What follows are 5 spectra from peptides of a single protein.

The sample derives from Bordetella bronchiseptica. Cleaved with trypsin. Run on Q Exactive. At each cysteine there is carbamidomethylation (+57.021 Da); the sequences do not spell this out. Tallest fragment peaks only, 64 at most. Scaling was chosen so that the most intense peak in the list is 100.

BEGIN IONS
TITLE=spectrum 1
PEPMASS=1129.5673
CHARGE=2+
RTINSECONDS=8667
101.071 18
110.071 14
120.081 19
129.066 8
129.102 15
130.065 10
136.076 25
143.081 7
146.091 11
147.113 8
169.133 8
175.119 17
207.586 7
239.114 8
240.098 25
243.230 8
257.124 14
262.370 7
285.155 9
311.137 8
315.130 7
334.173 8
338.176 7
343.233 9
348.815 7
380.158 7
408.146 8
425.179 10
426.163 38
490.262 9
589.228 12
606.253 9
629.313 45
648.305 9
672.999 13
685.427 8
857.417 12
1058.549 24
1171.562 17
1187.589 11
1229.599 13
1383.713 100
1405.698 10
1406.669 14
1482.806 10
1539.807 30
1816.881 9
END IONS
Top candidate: QQADYIGVPVEGPFKPGHYR
Confidence: 99%
Not ruled out: -
Peak assignments:
101.071  a1
110.071  immonium H
120.081  immonium F
136.076  immonium Y
175.119  y1
239.114  b2-H2O
240.098  b2-NH3
257.124  b2
311.137  b3-NH3
315.130  internal-QAD
334.173  internal-YIG
338.176  y2
425.179  b4-H2O
426.163  b4-NH3
589.228  b5-NH3
606.253  b5
629.313  y5
857.417  b8-H2O
1058.549  y9
1187.589  y10
1383.713  y12
1539.807  y14

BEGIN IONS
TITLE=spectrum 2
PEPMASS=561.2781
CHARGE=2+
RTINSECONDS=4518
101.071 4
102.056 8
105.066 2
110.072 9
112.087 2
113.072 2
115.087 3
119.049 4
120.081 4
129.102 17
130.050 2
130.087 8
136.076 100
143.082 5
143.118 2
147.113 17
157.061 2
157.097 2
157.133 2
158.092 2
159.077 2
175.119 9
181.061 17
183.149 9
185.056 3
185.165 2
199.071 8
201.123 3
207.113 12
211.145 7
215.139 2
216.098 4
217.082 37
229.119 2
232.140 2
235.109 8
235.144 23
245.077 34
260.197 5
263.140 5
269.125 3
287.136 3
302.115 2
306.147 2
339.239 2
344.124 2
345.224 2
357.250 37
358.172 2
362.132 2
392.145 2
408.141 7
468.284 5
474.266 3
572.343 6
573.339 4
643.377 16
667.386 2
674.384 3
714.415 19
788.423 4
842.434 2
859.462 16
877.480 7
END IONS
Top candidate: DEYAASQPLK
Confidence: 99%
Not ruled out: -
Peak assignments:
101.071  immonium Q
102.056  immonium E
115.087  internal-AA-CO
129.102  y1-H2O
130.087  y1-NH3
136.076  immonium Y
143.082  internal-AA
147.113  y1
159.077  internal-AS
183.149  internal-PL-CO
207.113  internal-YA-CO
211.145  internal-PL
216.098  internal-SQ
217.082  a2
235.109  internal-YA
245.077  b2
260.197  y2
269.125  internal-ASQ-H2O
287.136  internal-ASQ
306.147  internal-YAA
339.239  y3-H2O
357.250  y3
358.172  internal-AASQ
408.141  b3
468.284  y4-NH3
572.343  y5
643.377  y6
714.415  y7
859.462  y8-H2O
877.480  y8

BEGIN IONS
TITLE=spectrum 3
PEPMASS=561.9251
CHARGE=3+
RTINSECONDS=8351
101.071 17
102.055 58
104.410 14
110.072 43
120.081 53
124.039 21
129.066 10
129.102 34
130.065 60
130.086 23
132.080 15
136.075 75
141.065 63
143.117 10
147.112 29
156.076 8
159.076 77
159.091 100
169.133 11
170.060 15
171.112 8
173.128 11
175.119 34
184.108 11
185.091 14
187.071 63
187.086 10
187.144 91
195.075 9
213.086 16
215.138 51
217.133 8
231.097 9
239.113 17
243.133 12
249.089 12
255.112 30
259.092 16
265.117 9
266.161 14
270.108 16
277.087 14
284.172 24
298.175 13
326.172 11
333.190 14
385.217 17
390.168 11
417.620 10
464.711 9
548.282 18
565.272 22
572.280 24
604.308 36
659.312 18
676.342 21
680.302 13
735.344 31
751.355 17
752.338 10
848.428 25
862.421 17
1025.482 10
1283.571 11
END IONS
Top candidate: GETLEEYWQYTHK
Confidence: 99%
Not ruled out: -
Peak assignments:
101.071  immonium Q
102.055  immonium E
110.072  immonium H
129.102  y1-H2O
130.086  y1-NH3
136.075  immonium Y
147.112  y1
159.076  a2
159.091  immonium W
184.108  y3-H2O 2+
187.071  b2
266.161  y2-H2O
270.108  b3-H2O
284.172  y2
385.217  y3
548.282  y4
659.312  y5-NH3
676.342  y5
862.421  y6
1025.482  y7
1283.571  y9

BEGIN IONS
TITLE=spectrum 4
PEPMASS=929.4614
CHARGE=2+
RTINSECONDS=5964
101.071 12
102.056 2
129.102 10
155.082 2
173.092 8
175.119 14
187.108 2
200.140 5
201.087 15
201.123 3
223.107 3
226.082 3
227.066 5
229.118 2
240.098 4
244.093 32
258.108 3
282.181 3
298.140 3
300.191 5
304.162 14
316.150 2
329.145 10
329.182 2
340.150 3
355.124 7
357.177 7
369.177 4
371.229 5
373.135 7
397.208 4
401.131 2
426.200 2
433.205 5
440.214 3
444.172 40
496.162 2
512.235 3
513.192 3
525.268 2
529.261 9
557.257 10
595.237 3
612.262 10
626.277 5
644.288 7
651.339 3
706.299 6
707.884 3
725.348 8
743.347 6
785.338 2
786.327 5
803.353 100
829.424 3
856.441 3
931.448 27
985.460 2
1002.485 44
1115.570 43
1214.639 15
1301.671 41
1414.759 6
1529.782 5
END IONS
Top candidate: AEQDISVLAKPGSEEER
Confidence: 99%
Not ruled out: -
Peak assignments:
101.071  immonium Q
102.056  immonium E
155.082  internal-PG
173.092  a2
175.119  y1
187.108  internal-SV
200.140  internal-AK
201.087  b2
201.123  internal-IS
229.118  internal-DI
240.098  internal-EQ-H2O
244.093  internal-QD
258.108  internal-EQ
282.181  internal-ISV-H2O
298.140  internal-DIS-H2O
300.191  internal-ISV
304.162  y2
316.150  internal-DIS
329.145  b3
355.124  internal-EQD-H2O
357.177  internal-QDI
371.229  internal-SVLA
373.135  internal-EQD
433.205  y3
444.172  b4
529.261  a5
557.257  b5
626.277  b6-H2O
644.288  b6
651.339  y12 2+
706.299  y6
707.884  y13 2+
725.348  b7-H2O
785.338  y7-H2O
786.327  y7-NH3
803.353  y7
829.424  y15 2+
856.441  b8
931.448  y8
985.460  y9-NH3
1002.485  y9
1115.570  y10
1214.639  y11
1301.671  y12
1414.759  y13
1529.782  y14

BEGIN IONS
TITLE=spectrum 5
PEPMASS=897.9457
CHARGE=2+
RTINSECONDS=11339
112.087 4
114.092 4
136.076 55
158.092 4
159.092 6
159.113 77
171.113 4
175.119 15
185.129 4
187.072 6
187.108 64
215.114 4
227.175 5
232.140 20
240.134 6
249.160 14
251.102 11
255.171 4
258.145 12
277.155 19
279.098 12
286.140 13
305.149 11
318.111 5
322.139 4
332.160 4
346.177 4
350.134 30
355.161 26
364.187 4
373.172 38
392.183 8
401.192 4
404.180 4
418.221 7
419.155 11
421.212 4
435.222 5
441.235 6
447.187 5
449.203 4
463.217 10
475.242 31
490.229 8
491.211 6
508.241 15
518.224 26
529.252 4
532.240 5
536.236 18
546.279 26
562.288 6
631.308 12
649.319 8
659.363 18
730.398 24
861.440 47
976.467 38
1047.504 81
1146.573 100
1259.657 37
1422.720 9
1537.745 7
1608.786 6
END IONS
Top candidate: SVADYIVADMALAGWGR
Confidence: 99%
Not ruled out: -
Peak assignments:
112.087  immonium R-NH3
136.076  immonium Y
158.092  y1-NH3
159.092  immonium W
159.113  a2
171.113  internal-VA
175.119  y1
185.129  internal-AL
187.072  internal-AD
187.108  b2
215.114  y2-NH3
232.140  y2
240.134  b3-H2O
249.160  internal-YI-CO
251.102  internal-DY-CO
258.145  b3
277.155  internal-YI
279.098  internal-DY
286.140  internal-VAD
318.111  internal-ADM
350.134  internal-ADY
355.161  b4-H2O
373.172  b4
392.183  internal-DYI
401.192  y3-NH3
418.221  y3
449.203  internal-VADY
463.217  internal-ADYI
475.242  y4
508.241  a5
518.224  b5-H2O
529.252  y5-NH3
536.236  b5
546.279  y5
631.308  b6-H2O
649.319  b6
659.363  y6
730.398  y7
861.440  y8
976.467  y9
1047.504  y10
1146.573  y11
1259.657  y12
1422.720  y13
1537.745  y14
1608.786  y15

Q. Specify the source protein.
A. Adenosylhomocysteinase (ahcY, Q7WQX5).

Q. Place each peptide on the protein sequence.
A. SVADYIVADMALAGWGR (8-24), DEYAASQPLK (42-51), GETLEEYWQYTHK (109-121), AEQDISVLAKPGSEEER (151-167), QQADYIGVPVEGPFKPGHYR (452-471).

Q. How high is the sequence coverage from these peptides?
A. That is 77 of 472 residues, so 16%.